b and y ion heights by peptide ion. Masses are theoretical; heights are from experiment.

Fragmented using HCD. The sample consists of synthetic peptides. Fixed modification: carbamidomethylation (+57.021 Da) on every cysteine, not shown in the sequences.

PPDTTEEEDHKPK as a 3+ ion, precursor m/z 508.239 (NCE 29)
m/z 244.1656 intensité 176 y(2), m/z 255.1634 intensité 193 y(4)(2+), m/z 312.6768 intensité 109 y(5)(2+),
m/z 372.2605 intensité 86 y(3), m/z 441.7194 intensité 81 y(7)(2+), m/z 509.3195 intensité 107 y(4),
m/z 512.2351 intensité 83 b(5), m/z 576.2280 intensité 62 b(10)(2+), m/z 607.2884 intensité 143 y(10)(2+),
m/z 640.2755 intensité 213 b(11)(2+), m/z 641.2777 intensité 216 b(6), m/z 664.8019 intensité 111 y(11)(2+),
m/z 713.3282 intensité 1000 y(12)(2+), m/z 753.3890 intensité 59 y(6), m/z 770.3203 intensité 81 b(7),
m/z 1014.3898 intensité 120 b(9)

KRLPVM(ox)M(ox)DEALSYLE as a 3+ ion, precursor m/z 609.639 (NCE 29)
m/z 148.0604 intensité 1000 y(1), m/z 261.1445 intensité 542 y(2), m/z 566.7781 intensité 85 b(9)(2+),
m/z 602.2966 intensité 322 b(10)(2+), m/z 658.8387 intensité 267 b(11)(2+), m/z 702.3547 intensité 589 b(12)(2+),
m/z 783.8864 intensité 605 b(13)(2+), m/z 840.4284 intensité 158 b(14)(2+)

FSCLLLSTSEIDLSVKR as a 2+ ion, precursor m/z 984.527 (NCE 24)
m/z 175.1190 intensité 132 y(1), m/z 303.2139 intensité 63 y(2), m/z 395.1384 intensité 115 b(3),
m/z 489.3144 intensité 79 y(4), m/z 508.2224 intensité 186 b(4), m/z 602.3984 intensité 186 y(5),
m/z 621.3065 intensité 330 b(5), m/z 717.4254 intensité 121 y(6), m/z 730.9196 intensité 65 y(13)(2+),
m/z 734.3906 intensité 309 b(6), m/z 787.4616 intensité 69 y(14)(2+), m/z 821.4226 intensité 128 b(7),
m/z 830.5094 intensité 59 y(7), m/z 867.4769 intensité 202 y(15)(2+), m/z 910.9930 intensité 89 y(16)(2+),
m/z 922.4703 intensité 62 b(8), m/z 959.5520 intensité 91 y(8), m/z 1046.5841 intensité 374 y(9),
m/z 1147.6317 intensité 339 y(10), m/z 1234.6637 intensité 1000 y(11), m/z 1347.7478 intensité 582 y(12),
m/z 1366.6559 intensité 70 b(12), m/z 1460.8319 intensité 191 y(13)

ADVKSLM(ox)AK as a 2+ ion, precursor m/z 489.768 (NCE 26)
m/z 147.1128 intensité 69 y(1), m/z 187.0713 intensité 62 b(2), m/z 218.1499 intensité 59 y(2),
m/z 286.1397 intensité 53 b(3), m/z 347.2018 intensité 97 y(6)(2+), m/z 365.1853 intensité 35 y(3),
m/z 396.7360 intensité 1000 y(7)(2+), m/z 454.2495 intensité 116 y(8)(2+), m/z 478.2694 intensité 56 y(4),
m/z 565.3014 intensité 447 y(5), m/z 693.3964 intensité 259 y(6), m/z 761.3862 intensité 27 b(7),
m/z 792.4648 intensité 60 y(7), m/z 832.4233 intensité 25 b(8), m/z 907.4918 intensité 10 y(8)

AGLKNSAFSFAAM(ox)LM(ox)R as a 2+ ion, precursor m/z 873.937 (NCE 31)
m/z 175.1190 intensité 572 y(1), m/z 242.1499 intensité 252 b(3), m/z 370.2449 intensité 209 b(4),
m/z 484.2878 intensité 650 b(5), m/z 571.3198 intensité 460 b(6), m/z 642.3569 intensité 615 b(7),
m/z 653.3109 intensité 185 y(5), m/z 724.3480 intensité 250 y(6), m/z 753.3656 intensité 602 y(13)(2+),
m/z 789.4254 intensité 282 b(8), m/z 871.4164 intensité 512 y(7), m/z 958.4485 intensité 666 y(8),
m/z 1105.5168 intensité 1000 y(9), m/z 1176.5540 intensité 256 y(10), m/z 1263.5861 intensité 695 y(11),
m/z 1377.6290 intensité 574 y(12)